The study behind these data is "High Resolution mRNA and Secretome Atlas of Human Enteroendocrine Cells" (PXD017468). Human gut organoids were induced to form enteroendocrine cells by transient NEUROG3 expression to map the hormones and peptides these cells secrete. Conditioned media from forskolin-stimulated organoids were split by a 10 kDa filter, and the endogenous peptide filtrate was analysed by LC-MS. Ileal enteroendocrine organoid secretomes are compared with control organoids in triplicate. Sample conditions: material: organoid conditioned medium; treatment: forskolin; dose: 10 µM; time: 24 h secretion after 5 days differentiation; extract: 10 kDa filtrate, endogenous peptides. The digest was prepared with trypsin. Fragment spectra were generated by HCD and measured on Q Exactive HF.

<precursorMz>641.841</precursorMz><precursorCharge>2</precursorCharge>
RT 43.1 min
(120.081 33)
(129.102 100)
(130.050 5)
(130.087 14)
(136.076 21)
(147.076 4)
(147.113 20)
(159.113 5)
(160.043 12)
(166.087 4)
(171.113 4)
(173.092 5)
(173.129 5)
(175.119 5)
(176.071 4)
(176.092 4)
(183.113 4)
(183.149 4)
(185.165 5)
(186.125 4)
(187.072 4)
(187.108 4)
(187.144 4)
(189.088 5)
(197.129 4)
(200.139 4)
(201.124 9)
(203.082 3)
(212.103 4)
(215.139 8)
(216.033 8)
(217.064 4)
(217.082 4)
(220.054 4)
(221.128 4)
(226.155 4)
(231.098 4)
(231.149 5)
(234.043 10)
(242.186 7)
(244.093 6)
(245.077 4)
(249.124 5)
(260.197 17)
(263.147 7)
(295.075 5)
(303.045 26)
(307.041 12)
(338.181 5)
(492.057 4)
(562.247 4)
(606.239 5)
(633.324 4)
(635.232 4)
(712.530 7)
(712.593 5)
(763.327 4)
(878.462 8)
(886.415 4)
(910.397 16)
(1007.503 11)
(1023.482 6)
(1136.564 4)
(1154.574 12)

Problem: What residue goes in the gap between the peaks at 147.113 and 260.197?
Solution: The observed gap, 113.084, agrees with the residue mass of leucine or isoleucine (L/I), 113.084.

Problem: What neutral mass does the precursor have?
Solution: 1281.667 Da, found by subtracting 1.00728 from the m/z and multiplying the difference by 2.

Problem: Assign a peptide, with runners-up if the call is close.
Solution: KFEDENFILK [99%]

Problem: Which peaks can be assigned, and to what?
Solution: imm F = 120.081, y_1-H2O = 129.102, y_1-NH3 = 130.087, y_1 = 147.113, y_2-H2O = 242.186, y_2 = 260.197, prec-NH3^2 = 633.324, b_6 = 763.327, y_7 = 878.462, b_7 = 910.397, y_8 = 1007.503, b_8 = 1023.482, b_9 = 1136.564, y_9 = 1154.574

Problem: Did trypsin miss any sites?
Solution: missed=1; after K1.

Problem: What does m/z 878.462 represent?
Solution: m/z 878.462 is due to y_7, that is, the last 7 residues (DENFILK), charge 1+.

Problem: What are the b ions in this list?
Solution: b6, b7, b8 and b9.